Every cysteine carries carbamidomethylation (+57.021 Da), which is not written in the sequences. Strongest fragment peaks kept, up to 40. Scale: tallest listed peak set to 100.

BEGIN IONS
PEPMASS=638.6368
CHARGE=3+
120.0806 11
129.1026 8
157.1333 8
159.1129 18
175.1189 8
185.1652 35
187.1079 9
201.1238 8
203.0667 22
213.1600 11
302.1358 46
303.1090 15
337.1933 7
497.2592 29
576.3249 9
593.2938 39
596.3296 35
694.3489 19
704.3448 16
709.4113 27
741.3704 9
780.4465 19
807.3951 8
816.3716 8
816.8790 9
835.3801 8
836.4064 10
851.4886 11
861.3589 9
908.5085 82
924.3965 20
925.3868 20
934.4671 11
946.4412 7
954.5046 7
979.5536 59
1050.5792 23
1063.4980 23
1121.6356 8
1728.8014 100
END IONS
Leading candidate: SDVMEACAAAGAALVGAGHR
Estimated probability: 0.99
Modified residues: only the fixed ones
Elemental formula: C77H128N26O27S2
Monoisotopic mass: 1912.8884 Da
Bonds covered: 12 of 19
Taxon: Trichoplusia ni
Measured neutral mass: 1912.889 Da
Annotation:
m/z 175.1189: y(1)
m/z 185.1652: internal LV-CO
m/z 203.0667: b(2)
m/z 213.1600: internal LV
m/z 302.1358: b(3)
m/z 497.2592: y(5)
m/z 596.3296: y(6)
m/z 709.4113: y(7)
m/z 741.3704: y(16)++
m/z 780.4465: y(8)
m/z 851.4886: y(9)
m/z 908.5085: y(10)
m/z 979.5536: y(11)
m/z 1050.5792: y(12)

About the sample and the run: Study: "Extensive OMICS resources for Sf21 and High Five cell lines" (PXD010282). Organisms in this study: Spodoptera frugiperda and Trichoplusia ni. Experimental condition: strain: High Five; material: cells; extract: tryptic peptides, high pH reversed-phase prefractionated; method: MaxQuant Andromeda peak list, HCD FTMS. Protease: trypsin. Where isotope peaks gave a fragment's charge, it was converted to its singly charged m/z.